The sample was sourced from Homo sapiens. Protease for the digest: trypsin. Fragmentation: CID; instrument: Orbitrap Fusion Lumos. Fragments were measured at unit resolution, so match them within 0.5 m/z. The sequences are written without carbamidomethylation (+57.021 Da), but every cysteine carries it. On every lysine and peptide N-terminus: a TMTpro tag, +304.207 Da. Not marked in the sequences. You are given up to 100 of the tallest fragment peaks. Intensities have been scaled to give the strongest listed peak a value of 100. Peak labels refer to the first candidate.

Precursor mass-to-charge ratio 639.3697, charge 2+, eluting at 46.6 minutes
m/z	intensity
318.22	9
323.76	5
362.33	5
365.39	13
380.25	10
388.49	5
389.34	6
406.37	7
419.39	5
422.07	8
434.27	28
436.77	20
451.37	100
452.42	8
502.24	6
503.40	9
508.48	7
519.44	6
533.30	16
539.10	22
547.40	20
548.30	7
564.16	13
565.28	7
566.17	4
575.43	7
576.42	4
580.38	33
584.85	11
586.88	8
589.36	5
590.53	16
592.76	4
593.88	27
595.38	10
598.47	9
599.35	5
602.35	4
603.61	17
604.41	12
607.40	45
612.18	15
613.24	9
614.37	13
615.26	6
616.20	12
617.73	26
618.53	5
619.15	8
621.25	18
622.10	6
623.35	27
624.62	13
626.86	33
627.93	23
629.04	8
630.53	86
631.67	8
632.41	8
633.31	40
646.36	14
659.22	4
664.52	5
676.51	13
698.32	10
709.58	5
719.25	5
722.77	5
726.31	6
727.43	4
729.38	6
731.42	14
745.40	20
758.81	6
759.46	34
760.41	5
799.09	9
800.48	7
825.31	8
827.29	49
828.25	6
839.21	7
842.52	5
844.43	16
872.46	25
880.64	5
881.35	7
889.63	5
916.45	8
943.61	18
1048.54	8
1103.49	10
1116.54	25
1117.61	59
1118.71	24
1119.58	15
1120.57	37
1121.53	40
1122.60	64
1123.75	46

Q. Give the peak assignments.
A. y5 = 632.41 | y6 = 745.40 | y8 = 916.45 | b1 = 362.33 | b2 = 419.39 | b3 = 533.30 | b4 = 646.36 | b5 = 759.46 | b6 = 872.46 | b7 = 943.61 | b8 = 1103.49 | y4-NH3 = 502.24 | y7-NH3 = 842.52 | parent-H2O²⁺ = 630.53 | b5 isotope = 760.41

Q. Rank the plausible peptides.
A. GGNIILACR
Estimated probability: 99%

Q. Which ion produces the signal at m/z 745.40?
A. m/z 745.40 represents y6, namely the last 6 residues (IILACR), charge 1+.

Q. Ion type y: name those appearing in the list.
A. y5, y6 and y8.

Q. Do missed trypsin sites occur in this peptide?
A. No missed cleavages.